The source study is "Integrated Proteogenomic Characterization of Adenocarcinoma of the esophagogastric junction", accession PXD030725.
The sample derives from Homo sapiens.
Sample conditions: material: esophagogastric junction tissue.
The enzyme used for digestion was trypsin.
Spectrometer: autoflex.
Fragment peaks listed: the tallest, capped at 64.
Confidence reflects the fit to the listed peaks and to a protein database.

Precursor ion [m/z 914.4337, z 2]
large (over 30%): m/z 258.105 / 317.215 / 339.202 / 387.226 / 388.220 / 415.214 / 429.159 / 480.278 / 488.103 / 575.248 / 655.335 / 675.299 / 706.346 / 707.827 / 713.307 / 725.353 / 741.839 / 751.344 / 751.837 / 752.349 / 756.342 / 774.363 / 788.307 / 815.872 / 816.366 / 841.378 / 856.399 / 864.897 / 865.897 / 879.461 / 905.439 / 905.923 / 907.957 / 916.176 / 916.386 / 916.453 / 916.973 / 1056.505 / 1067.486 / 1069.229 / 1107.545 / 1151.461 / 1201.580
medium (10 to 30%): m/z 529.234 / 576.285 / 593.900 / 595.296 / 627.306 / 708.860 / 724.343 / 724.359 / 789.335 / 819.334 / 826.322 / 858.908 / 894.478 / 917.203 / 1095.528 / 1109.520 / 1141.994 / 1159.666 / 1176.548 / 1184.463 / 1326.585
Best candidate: VVESPDFSKDEDYLGK - almost certain
Error: -2.5 ppm
Intensity explained: 27%
Backbone bonds with an ion: 9 of 15
Protein match: SEC23-interacting protein (SEC23IP, Q9Y6Y8)
Protein positions: 923-938
Organism: Homo sapiens
Order not shown by the fragments: V2-S4, P5-D6, S8-D10, L14-G15
Annotated peaks: 864.897 y_15²⁺, 429.159 int ESPD, 1201.580 y_10, 317.215 y_3, 741.839 y_13-H2O²⁺, 856.399 y_15-NH3²⁺, 480.278 y_4, 841.378 b_15²⁺, 415.214 b_4, 905.439 precursor-H2O²⁺, 905.923 precursor-NH3²⁺, 756.342 b_13²⁺, 774.363 b_7, 706.346 y_6-H2O, 724.359 y_6, 595.296 y_5, 627.306 b_6